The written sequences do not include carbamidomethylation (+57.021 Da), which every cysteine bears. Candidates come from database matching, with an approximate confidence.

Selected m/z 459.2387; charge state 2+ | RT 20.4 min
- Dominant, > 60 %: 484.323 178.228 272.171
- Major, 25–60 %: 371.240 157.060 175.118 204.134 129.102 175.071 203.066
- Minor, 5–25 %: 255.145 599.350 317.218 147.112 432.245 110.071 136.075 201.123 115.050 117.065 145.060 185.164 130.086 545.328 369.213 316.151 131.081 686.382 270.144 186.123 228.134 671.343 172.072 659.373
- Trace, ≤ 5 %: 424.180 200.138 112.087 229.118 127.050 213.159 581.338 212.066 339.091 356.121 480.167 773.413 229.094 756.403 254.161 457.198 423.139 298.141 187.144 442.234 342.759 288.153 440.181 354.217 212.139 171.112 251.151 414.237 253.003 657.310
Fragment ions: y1 +K 147.112, y2 +G 204.134, y3 +L 317.218, y4 +D 432.245, y5 +L 545.328, y6 +N 659.373, y7 +N 773.413, b2 +SG 145.060, y1-H2O 129.102, y1-NH3 130.086, y2-H2O 186.123, y4-H2O 414.237, b2-H2O 127.050, b4-NH3 356.121, a2 117.065
Peptide candidates:
  SGNNLDLGK (confident, 99%)
Modified residues: none
Molecular formula: C37H64N12O15
Share of listed intensity explained: 21%
Bonds covered: 7 of 8
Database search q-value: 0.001
Precursor neutral mass: 916.463 Da
Residues the ladder does not order: S1-G2

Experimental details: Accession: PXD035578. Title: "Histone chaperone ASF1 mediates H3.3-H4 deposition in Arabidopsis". The material is from Arabidopsis thaliana. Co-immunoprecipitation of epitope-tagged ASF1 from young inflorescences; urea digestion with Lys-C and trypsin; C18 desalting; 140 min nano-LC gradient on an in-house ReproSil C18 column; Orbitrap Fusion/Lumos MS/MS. Conditions of this sample: strain: Col-0; method: IP-MS, 140 min gradient, Orbitrap. Digestion enzyme: trypsin. Tandem mass spectra were obtained by HCD.